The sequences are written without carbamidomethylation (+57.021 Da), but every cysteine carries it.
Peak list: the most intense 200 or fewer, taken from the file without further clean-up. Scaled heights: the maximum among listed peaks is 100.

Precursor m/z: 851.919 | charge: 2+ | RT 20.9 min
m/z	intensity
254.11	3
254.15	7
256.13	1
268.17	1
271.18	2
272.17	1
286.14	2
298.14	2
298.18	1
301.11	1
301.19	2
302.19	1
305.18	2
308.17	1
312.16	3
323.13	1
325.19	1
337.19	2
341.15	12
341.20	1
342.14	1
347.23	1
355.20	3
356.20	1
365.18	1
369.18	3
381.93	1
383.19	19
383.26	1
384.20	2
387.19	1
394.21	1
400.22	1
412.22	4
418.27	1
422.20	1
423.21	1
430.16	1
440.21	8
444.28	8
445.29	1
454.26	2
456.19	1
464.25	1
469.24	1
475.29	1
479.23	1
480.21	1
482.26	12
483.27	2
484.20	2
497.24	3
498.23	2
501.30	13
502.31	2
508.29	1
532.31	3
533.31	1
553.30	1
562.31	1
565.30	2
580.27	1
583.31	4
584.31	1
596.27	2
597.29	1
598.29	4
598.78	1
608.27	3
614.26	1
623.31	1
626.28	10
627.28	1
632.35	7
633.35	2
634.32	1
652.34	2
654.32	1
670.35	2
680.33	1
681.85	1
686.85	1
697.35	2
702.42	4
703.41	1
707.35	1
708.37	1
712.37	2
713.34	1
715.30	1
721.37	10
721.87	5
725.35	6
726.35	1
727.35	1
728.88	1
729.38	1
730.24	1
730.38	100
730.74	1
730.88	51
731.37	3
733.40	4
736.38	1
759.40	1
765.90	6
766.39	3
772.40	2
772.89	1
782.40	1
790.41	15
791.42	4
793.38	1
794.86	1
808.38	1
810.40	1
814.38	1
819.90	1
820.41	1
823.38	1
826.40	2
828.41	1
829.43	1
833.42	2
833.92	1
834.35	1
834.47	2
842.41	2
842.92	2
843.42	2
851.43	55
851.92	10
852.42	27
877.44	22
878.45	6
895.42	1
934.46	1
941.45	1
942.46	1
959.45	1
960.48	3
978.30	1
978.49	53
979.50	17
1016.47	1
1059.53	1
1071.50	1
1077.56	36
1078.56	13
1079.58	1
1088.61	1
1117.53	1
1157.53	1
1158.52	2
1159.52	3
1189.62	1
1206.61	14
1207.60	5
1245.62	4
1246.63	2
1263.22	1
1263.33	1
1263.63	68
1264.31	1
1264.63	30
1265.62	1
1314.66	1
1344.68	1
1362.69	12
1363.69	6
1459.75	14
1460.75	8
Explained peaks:
y(3) 347.23
y(4) 444.28
y(5) 501.30
y(6) 632.35
y(7) 733.40
y(8) 790.41
y(9) 877.44
y(10) 978.49
y(11) 1077.56
y(12) 1206.61
y(13) 1263.63
y(14) 1362.69
y(14)++ 681.85
y(15) 1459.75
y(15)++ 730.38
y(16)++ 765.90
b(4) 341.15
b(5) 440.21
b(6) 497.24
b(7) 626.28
b(8) 725.35
b(12) 1071.50
y(8)-H2O 772.40
y(10)-H2O 960.48
y(13)-H2O 1245.62
y(13)-H2O++ 623.31
y(14)-H2O 1344.68
y(15)-H2O++ 721.37
b(4)-H2O 323.13
b(5)-H2O 422.20
b(6)-H2O 479.23
b(7)-H2O 608.27
b(9)-H2O 808.38
b(10)-H2O 895.42
a(5) 412.22
a(6) 469.24
a(7) 598.29
a(8) 697.35
precursor-H2O++ 842.92
precursor++ 851.92
int. PVG 254.15
int. GPT 256.13
int. APV 268.17
int. VGE 286.14
int. GAPV 325.19
int. GPTV 355.20
int. PVGE 383.19
int. PVGEV 482.26
int. PVGEVT 583.31
int. GPTV 13C 356.20
int. PVGE 13C 384.20
int. PVGEV 13C 483.27
y(5) 13C 502.31
b(7) 13C 627.28
y(6) 13C 633.35
y(15)-H2O++ 13C 721.87
b(8) 13C 726.35
b(8) 13C2 727.35
y(15)++ 13C 730.88
y(15)++ 13C2 731.37
y(16)++ 13C 766.39
y(8) 13C 791.42
precursor-H2O++ 13C 843.42
y(9) 13C 878.45
y(10) 13C 979.50
y(11) 13C 1078.56
y(12) 13C 1207.60
y(13)-H2O 13C 1246.63
y(13) 13C 1264.63
y(13) 13C2 1265.62
y(14) 13C 1363.69
y(15) 13C 1460.75
What it could be:
* DGAPVGEVTSGTMGPTVK [0.99]
Modified residues: none | Chemical formula: C71H119N19O27S | Monoisotopic mass: 1701.8244 Da | Intensity explained: 77% | Bond coverage: 14 of 17 | Order not shown by the fragments: D1-G2, T16-K18

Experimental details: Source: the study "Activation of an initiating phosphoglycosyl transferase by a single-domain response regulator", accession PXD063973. Sample species: Myxococcus xanthus DK 1622. Sample details: strain: DK1622 background; material: cells. Proteins were digested with trypsin. The mass spectrometer used was Orbitrap Exploris 480, with HCD as the fragmentation method.